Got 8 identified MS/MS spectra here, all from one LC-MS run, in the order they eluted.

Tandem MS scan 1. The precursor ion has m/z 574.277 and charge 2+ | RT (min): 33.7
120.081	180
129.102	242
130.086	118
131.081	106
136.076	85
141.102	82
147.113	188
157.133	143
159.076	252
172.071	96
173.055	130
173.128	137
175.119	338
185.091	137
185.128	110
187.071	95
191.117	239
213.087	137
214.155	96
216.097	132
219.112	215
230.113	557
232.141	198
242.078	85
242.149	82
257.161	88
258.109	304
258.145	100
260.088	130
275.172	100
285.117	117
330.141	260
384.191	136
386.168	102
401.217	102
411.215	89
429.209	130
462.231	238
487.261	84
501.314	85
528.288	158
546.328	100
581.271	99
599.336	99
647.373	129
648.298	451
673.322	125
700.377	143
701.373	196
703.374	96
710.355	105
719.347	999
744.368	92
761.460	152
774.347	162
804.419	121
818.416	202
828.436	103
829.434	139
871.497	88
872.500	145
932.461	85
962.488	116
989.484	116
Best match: TGGNVAWTEGR
Estimated probability: 99%
Mods: none; Theoretical neutral mass: 1146.5418 Da; Share of listed intensity explained: 30%; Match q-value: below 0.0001; Source protein: Acetyl-coenzyme A synthetase (acsA, Q1LL27); Location: 229-239; Measured neutral mass: 1146.539 Da
Fragment annotation: 131.08 a2 | 159.08 b2 | 175.12 y1 | 216.10 b3 | 232.14 y2 | 330.14 b4 | 401.22 a5 | 429.21 b5 | 462.23 y4 | 719.35 y6 | 818.42 y7 | 932.46 y8 | 989.48 y9

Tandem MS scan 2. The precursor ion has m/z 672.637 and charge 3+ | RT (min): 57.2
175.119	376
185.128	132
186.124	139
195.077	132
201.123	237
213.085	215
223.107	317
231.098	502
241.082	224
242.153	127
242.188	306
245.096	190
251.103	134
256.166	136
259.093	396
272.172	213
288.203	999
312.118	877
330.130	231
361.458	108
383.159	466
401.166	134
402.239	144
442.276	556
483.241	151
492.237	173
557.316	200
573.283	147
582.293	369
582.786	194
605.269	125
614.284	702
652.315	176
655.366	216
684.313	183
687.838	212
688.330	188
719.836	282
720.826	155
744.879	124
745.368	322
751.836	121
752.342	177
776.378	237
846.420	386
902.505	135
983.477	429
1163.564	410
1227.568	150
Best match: EEAALAGM(ox)PM(ox)HTGMDGLPR
Estimated probability: 99%
Mods: oxidation on M8 and oxidation on M10; Theoretical neutral mass: 2014.8911 Da; Share of listed intensity explained: 59%; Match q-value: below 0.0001; Source protein: Pseudouridine synthase (Rmet_2034, Q1LLR3); Location: 499-517; Measured neutral mass: 2014.889 Da
Fragment annotation: 175.12 y1 | 185.13 int AL | 231.10 a2 | 241.08 b2-H2O | 242.15 int LAG | 245.10 int M(ox)P | 256.17 int AAL | 259.09 b2 | 272.17 y2 | 312.12 b3-H2O | 330.13 b3 | 383.16 b4-H2O | 401.17 b4 | 442.28 y4 | 483.24 y9-H2O++ | 492.24 y9++ | 614.28 y11++ | 719.84 y14-CH4SO++ | 745.37 y7 | 751.84 y14++ | 752.34 y14++ isotope | 846.42 y8 | 983.48 y9 | 1163.56 y11-CH4SO | 1227.57 y11

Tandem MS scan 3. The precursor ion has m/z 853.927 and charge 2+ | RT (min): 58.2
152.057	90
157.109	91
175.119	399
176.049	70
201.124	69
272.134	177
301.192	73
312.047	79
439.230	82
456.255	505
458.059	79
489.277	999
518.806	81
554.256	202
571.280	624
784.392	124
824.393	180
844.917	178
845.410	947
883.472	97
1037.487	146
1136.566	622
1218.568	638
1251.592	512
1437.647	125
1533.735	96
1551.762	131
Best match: RLADDVNVGYDSINR
Estimated probability: 99%
Mods: none; Theoretical neutral mass: 1705.8384 Da; Share of listed intensity explained: 89%; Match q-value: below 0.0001; Source protein: Peptidase M16-like protein (Zn-dependent peptidase) (Rmet_0282, Q1LRQ8); Location: 358-372; Measured neutral mass: 1705.839 Da
Fragment annotation: 157.11 y1-H2O | 175.12 y1 | 201.12 int SI | 272.13 y2-NH3 | 439.23 b4-NH3 | 456.26 b4 | 489.28 y4 | 554.26 b5-NH3 | 571.28 b5 | 784.39 b7 | 824.39 y7 | 844.92 precursor-H2O++ | 845.41 precursor-NH3++ | 1037.49 y9 | 1136.57 y10 | 1218.57 b11 | 1251.59 y11 | 1437.65 y13

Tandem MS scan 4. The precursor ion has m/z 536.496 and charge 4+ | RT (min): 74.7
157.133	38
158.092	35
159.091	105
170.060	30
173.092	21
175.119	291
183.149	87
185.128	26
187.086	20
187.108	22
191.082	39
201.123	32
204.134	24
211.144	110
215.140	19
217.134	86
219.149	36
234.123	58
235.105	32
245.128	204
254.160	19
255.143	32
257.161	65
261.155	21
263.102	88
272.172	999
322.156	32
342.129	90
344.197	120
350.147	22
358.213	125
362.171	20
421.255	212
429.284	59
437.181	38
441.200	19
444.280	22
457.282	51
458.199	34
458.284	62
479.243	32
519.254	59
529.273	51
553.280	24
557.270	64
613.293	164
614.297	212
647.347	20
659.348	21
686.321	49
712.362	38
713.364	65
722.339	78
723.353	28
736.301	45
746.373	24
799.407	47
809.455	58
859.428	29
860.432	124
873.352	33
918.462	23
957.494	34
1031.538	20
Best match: RDEGVWDELGLHC(cam)SANER
Estimated probability: 90%
Mods: carbamidomethylation on C13; Theoretical neutral mass: 2141.9549 Da; Share of listed intensity explained: 19%; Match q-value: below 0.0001; Source protein: Ribonuclease R (rnr, Q1LLK5); Location: 623-640; Measured neutral mass: 2141.955 Da
Fragment annotation: 158.09 y1-NH3 | 159.09 immonium W | 175.12 y1 | 245.13 y4++ | 437.18 y7++ | 458.20 b4 | 529.27 a5 | 557.27 b5 | 736.30 y6 | 873.35 y7

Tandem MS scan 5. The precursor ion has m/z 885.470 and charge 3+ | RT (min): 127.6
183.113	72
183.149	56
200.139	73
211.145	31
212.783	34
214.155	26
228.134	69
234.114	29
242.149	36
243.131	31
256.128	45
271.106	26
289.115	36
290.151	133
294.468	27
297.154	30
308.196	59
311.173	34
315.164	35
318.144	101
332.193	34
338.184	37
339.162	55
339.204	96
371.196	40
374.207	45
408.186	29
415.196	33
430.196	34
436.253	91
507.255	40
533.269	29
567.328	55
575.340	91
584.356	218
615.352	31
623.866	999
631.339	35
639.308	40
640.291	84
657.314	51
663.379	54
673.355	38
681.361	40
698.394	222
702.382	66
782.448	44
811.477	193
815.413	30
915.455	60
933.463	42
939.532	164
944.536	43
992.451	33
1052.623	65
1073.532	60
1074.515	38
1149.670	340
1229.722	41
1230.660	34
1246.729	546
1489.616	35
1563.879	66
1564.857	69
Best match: QVGASVDYLGTPGYPPLQINPAQIR
Estimated probability: 90%
Mods: none; Theoretical neutral mass: 2653.3864 Da; Share of listed intensity explained: 80%; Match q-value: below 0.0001; Source protein: 3-phosphoshikimate 1-carboxyvinyltransferase (aroA, Q1LQH1); Location: 147-171; Measured neutral mass: 2653.388 Da
Fragment annotation: 183.15 int PL-CO | 200.14 a2 | 211.15 int PL | 214.16 int LQ-CO | 228.13 b2 | 242.15 int LQ | 256.13 int GTP | 297.15 int PAQ | 308.20 int PPL | 315.16 int VGAS | 318.14 int PGY | 338.18 b4-H2O | 339.16 b4-NH3 | 339.20 int PLQ | 415.20 int PGYP | 436.25 int PPLQ | 567.33 y5-NH3 | 575.34 y10++ | 584.36 y5 | 615.35 y11-NH3++ | 623.87 y11++ | 639.31 b7-H2O | 640.29 b7-NH3 | 657.31 b7 | 663.38 int PPLQIN | 681.36 y6-NH3 | 698.39 y6 | 782.45 y14++ | 811.48 y7 | 915.46 b9-H2O | 933.46 b9 | 939.53 y8 | 1052.62 y9 | 1073.53 b11-H2O | 1074.52 b11-NH3 | 1149.67 y10 | 1246.73 y11 | 1563.88 y14

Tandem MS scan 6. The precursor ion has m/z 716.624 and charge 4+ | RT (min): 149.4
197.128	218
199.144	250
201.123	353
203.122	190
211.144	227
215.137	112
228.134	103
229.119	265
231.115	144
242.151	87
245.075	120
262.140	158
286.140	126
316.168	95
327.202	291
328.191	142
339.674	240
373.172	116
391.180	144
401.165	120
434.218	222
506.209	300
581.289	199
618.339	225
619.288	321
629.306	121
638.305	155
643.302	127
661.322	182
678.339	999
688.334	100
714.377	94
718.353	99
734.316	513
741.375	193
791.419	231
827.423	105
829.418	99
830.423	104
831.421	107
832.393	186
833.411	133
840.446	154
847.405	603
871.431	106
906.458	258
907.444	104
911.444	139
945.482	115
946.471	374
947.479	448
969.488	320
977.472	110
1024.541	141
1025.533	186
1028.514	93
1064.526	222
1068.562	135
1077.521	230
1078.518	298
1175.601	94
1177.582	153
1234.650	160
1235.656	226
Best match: KFNEAAGNLNNTVVLTISADLPFAMGR
Estimated probability: 90%
Mods: none; Theoretical neutral mass: 2862.4698 Da; Share of listed intensity explained: 27%; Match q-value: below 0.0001; Source protein: Thiol peroxidase (tpx, Q1LIT6); Location: 66-92; Measured neutral mass: 2862.467 Da
Fragment annotation: 316.17 int PFA | 339.67 y6++ | 434.22 y4 | 581.29 y5 | 629.31 b12-NH3++ | 661.32 b6 | 678.34 y6 | 718.35 b7 | 791.42 y7 | 832.39 b8 | 906.46 y8 | 945.48 b9 | 977.47 y9 | 1028.51 b20-NH3++ | 1064.53 y10 | 1177.58 y11

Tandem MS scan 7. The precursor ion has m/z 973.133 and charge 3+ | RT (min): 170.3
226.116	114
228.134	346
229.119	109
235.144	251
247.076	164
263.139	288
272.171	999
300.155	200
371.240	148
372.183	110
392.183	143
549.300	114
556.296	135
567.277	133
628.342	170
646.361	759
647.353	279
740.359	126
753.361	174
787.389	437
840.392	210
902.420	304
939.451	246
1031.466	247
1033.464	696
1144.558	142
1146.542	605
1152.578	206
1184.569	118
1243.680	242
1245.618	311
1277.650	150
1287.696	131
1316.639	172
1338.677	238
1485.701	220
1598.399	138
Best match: MDLTEQEALLEEAQAVLMDSEEAVPR
Estimated probability: 90%
Mods: none; Theoretical neutral mass: 2916.3733 Da; Share of listed intensity explained: 47%; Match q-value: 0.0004; Source protein: Chromosome partition protein Smc (smc, Q1LNG7); Location: 442-467; Measured neutral mass: 2916.377 Da
Fragment annotation: 229.12 int DL | 247.08 b2 | 272.17 y2 | 300.16 int EAV | 371.24 y3 | 787.39 y7 | 902.42 y8 | 1031.47 b9 | 1033.46 y9 | 1144.56 b10 | 1146.54 y10 | 1245.62 y11 | 1316.64 y12

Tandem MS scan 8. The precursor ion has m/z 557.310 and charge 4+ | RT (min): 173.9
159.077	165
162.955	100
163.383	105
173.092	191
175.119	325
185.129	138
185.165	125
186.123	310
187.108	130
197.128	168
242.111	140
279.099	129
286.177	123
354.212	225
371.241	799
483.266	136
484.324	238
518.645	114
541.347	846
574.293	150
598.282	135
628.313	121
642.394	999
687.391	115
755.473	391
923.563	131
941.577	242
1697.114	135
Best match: DGPSAGIAMTTALVSVLTGIPVR
Estimated probability: 90%
Mods: none; Theoretical neutral mass: 2225.2090 Da; Share of listed intensity explained: 82%; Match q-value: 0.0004; Source protein: Lon protease (lon, Q1LM64); Location: 678-700; Measured neutral mass: 2225.211 Da
Fragment annotation: 159.08 int SA | 173.09 int TA | 175.12 y1 | 185.13 int IA | 186.12 y3++ | 187.11 int VS | 197.13 int PV | 242.11 a3 | 286.18 int TAL | 354.21 y3-NH3 | 371.24 y3 | 484.32 y4 | 541.35 y5 | 598.28 b7 | 642.39 y6 | 755.47 y7 | 923.56 y9-H2O | 941.58 y9

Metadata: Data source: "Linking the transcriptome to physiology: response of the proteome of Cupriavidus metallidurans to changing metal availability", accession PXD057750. Source species: Cupriavidus metallidurans CH34. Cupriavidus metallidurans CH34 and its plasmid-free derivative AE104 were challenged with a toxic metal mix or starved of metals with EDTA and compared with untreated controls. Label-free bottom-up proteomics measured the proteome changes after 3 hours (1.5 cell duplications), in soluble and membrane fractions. Experimental condition: medium: Tris-buffered mineral salt medium with sodium gluconate. Enzyme: trypsin. Recorded with HCD fragmentation (instrument: Orbitrap Exploris 480).